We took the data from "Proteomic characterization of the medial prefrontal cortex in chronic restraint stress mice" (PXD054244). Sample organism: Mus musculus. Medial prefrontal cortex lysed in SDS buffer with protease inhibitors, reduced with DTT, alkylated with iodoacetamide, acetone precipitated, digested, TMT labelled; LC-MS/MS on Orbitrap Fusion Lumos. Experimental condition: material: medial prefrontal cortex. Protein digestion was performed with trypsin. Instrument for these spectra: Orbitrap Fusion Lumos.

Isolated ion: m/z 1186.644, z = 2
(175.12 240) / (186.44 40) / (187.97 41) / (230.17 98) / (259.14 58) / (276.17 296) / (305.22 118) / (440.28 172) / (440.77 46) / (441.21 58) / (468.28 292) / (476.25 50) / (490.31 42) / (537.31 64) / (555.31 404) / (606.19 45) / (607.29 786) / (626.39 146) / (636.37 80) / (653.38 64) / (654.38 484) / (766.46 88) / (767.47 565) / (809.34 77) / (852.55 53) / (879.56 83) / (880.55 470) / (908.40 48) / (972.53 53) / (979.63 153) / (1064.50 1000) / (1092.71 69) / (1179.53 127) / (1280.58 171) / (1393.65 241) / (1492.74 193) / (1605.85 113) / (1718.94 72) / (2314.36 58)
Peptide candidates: {"[TMTpro]-YSVLLVLTDGVVSDMAETR": "confident"}
Modified residues: a TMTpro tag on the N-terminus
Chemical formula: C98[13C]7H175N23[15N]2O34S
Bonds covered: 15 of 18
Protein match: Copine-6 (Cpne6, Q9Z140)
Residues: 435-453
Precursor neutral mass: 2371.273 Da
Fragment assignments: 175.12 y_1, 259.14 y_2-NH3, 276.17 y_2, 305.22 intact tag, 440.28 a_1, 468.28 b_1, 476.25 y_4, 537.31 b_2-H2O, 555.31 b_2, 607.29 y_5, 626.39 a_3, 636.37 b_3-H2O, 654.38 b_3, 767.47 b_4, 809.34 y_7, 880.55 b_5, 908.40 y_8, 979.63 b_6, 1064.50 y_10, 1092.71 b_7, 1179.53 y_11, 1280.58 y_12, 1393.65 y_13, 1492.74 y_14, 1605.85 y_15